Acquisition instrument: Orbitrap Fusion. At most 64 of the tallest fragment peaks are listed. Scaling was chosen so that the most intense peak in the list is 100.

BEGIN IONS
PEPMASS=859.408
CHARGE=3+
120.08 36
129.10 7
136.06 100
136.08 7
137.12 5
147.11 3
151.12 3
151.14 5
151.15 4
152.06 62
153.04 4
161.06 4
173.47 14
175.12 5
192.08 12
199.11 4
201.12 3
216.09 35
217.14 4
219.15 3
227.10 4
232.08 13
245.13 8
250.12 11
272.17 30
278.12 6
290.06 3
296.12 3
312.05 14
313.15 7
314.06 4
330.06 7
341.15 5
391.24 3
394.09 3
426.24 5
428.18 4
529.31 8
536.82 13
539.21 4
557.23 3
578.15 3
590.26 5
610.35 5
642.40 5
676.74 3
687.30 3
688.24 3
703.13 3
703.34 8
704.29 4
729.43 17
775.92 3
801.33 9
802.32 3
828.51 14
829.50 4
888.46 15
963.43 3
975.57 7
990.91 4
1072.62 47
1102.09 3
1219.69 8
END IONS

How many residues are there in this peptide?
A total of 21 residues.

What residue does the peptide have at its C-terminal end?
R, that is, arginine.

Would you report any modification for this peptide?
Yes, record phosphorylation on S4.

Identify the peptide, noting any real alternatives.
NYDS[Phospho]KIPENSEFPFVSLKEPR [99%]

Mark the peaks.
120.08 [immonium F] | 136.08 [immonium Y] | 175.12 [y1] | 250.12 [a2] | 272.17 [y2] | 278.12 [b2] | 341.15 [internal-PEN] | 428.18 [internal-PENS] | 529.31 [y4] | 536.82 [y9^2] | 557.23 [internal-PENSE] | 590.26 [b5-98] | 610.35 [y10^2] | 642.40 [y5] | 688.24 [b5] | 703.34 [b6-98] | 704.29 [internal-PENSEF] | 729.43 [y6] | 801.33 [b6] | 802.32 [b6+i] | 828.51 [y7] | 829.50 [y7+i] | 888.46 [y15^2] | 975.57 [y8] | 1072.62 [y9] | 1219.69 [y10]

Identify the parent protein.
Lysine-specific demethylase RSBN1L (RSBN1L, Q6PCB5), residues 312 to 332.

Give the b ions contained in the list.
b2, b5 and b6.